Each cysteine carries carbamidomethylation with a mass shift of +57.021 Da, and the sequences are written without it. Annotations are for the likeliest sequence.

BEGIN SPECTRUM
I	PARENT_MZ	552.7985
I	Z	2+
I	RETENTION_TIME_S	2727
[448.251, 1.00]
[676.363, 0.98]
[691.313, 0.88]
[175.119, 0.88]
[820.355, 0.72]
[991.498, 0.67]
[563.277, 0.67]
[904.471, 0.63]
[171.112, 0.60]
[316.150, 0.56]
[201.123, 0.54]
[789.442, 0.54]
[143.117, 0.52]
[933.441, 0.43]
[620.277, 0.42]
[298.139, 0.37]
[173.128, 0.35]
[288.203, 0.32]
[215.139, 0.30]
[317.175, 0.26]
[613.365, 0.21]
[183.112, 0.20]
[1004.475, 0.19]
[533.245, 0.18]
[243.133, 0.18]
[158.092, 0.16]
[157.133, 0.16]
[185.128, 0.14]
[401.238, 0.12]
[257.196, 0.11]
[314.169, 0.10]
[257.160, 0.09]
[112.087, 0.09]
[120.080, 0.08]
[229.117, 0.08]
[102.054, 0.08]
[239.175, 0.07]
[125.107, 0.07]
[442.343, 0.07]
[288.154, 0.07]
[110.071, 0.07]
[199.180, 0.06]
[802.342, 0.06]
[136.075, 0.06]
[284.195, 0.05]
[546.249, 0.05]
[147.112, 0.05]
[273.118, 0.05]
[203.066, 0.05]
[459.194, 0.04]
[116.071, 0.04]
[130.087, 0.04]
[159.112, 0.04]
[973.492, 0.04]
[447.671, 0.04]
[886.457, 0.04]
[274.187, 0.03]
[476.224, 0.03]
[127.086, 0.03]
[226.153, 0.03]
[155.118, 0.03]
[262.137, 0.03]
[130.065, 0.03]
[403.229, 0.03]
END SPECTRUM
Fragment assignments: 112.087 = immonium R-NH3, 158.092 = y1-NH3, 173.128 = a2, 175.119 = y1, 183.112 = b2-H2O, 201.123 = b2, 203.066 = int. SD, 229.117 = int. DI, 257.160 = y2-NH3, 274.187 = y2, 288.154 = a3, 298.139 = b3-H2O, 316.150 = b3, 448.251 = y4, 546.249 = y5-NH3, 563.277 = y5, 676.363 = y6, 789.442 = y7, 886.457 = y8-H2O, 904.471 = y8, 973.492 = y9-H2O, 991.498 = y9
Putative peptide: LSDIIDSSVR - almost certain
Mods: none
Elemental formula: C46H81N13O18
Explained intensity: 53%
Cleavages seen: 8 of 9
Protein match: Protein HflC (HMPREF9195_02292, A0AA87NSV3)
Location: 125-134
Likely interfering peptide: VALEASGWDR, 2+, precursor 552.28. Ions: 171.112 = b2, 284.195 = b3, 476.224 = y3, 533.245 = y4, 620.277 = y5, 691.313 = y6, 820.355 = y7, 933.441 = y8, 1004.475 = y9

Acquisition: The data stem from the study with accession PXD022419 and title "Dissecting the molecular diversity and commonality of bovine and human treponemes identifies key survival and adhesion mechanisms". Recorded for this sample: material: cell pellet. The protease used was trypsin. Instrument used: Q Exactive.